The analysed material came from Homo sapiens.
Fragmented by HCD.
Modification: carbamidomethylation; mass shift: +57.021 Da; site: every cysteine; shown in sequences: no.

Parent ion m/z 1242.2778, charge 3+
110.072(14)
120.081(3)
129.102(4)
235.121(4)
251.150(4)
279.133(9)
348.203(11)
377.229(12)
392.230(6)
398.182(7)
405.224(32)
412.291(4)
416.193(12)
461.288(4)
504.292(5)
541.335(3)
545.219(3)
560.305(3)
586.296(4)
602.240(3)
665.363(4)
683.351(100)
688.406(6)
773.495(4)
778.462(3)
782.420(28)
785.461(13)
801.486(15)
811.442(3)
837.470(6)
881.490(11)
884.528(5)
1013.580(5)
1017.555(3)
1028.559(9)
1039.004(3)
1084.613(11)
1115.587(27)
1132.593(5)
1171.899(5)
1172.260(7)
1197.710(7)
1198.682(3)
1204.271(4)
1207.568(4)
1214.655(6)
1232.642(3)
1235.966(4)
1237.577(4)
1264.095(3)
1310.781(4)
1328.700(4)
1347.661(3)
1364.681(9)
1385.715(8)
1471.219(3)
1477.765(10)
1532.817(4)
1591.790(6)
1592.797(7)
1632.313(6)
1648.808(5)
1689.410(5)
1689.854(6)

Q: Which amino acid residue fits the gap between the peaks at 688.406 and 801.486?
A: They sit 113.080 apart, and that matches leucine or isoleucine (L/I) (residue mass 113.084).

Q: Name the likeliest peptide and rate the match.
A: KLGIEFISEDTMLNGPSGSTDFGNVSFVVPGIHPY
Assignment confidence: 0.99

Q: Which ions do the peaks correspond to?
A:
y2 +PY	279.133
y3 +H	416.193
y5 +GI	586.296
y6 +P	683.351
y7 +V	782.420
y8 +V	881.490
y9 +F	1028.559
y10 +S	1115.587
y11 +V	1214.655
y12 +N	1328.700
y13 +G	1385.715
y20++	1039.004
b4	412.291
b5 +E	541.335
b6 +F	688.406
b7 +I	801.486
b9 +SE	1017.555
b10 +D	1132.593
b12 +TM	1364.681
b13 +L	1477.765
b14 +N	1591.790
b15 +G	1648.808
y3-H2O	398.182
y24-H2O++	1237.577
b12-NH3	1347.661
a7	773.495
int. HP	235.121
int. IH	251.150
int. IHP	348.203
int. PGIH	405.224
int. PSGSTD	545.219
immonium H	110.072
immonium F	120.081
b14 M+1	1592.797

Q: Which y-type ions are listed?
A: y2, y3, y5, y6, y7, y8, y9, y10, y11, y12, y13 and y20.

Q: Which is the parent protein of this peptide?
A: Xaa-Arg dipeptidase (PM20D2, Q8IYS1), residues 333 to 367.